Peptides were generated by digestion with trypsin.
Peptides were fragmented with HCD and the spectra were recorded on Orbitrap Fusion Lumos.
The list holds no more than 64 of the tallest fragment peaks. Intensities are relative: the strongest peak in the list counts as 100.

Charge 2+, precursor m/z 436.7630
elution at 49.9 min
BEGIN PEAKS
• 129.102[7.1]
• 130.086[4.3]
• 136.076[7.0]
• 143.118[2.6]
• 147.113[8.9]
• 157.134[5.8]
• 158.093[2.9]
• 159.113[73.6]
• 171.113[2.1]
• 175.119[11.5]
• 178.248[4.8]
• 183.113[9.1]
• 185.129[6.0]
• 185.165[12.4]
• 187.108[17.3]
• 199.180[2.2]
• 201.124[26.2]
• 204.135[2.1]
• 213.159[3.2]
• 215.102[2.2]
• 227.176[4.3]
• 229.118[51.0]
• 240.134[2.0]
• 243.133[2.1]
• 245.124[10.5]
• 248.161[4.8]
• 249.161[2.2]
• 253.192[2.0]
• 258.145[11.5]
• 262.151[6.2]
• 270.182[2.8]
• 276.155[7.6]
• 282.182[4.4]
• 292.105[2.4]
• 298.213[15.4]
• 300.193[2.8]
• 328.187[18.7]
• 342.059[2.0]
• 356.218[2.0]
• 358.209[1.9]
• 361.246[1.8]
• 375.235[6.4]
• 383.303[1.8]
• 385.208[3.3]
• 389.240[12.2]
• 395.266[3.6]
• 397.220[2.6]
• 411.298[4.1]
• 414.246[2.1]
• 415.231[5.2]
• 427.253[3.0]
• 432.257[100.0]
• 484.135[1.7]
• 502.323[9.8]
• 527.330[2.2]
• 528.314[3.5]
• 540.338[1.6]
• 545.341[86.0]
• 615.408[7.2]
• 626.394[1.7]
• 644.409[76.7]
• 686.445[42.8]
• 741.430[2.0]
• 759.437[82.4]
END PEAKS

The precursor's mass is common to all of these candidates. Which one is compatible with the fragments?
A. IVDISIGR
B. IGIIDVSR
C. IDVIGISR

Best fit: C
Ion types: b and y; matched: 6 for A, 4 for B and 9 for C.

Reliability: very high
Ion assignments:
175.119: y(1)
262.151: y(2)
375.235: y(3)
432.257: y(4)
545.341: y(5)
644.409: y(6)
759.437: y(7)
229.118: b(2)
328.187: b(3)
158.093: y(1)-NH3
245.124: y(2)-NH3
358.209: y(3)-NH3
414.246: y(4)-H2O
415.231: y(4)-NH3
527.330: y(5)-H2O
528.314: y(5)-NH3
626.394: y(6)-H2O
741.430: y(7)-H2O
201.124: a(2)
300.193: a(3)
143.118: IG-CO internal
171.113: IG internal
185.165: VI-CO internal
213.159: VI internal
215.102: DV internal
270.182: VIG internal
385.208: DVIG internal
Another precursor seems to contribute: SVALLLEK (2+, m/z 436.78): y(1) 147.113, b(2) 187.108, b(3) 258.145, y(2) 276.155, y(3) 389.240, y(4) 502.323, y(5) 615.408, y(6) 686.445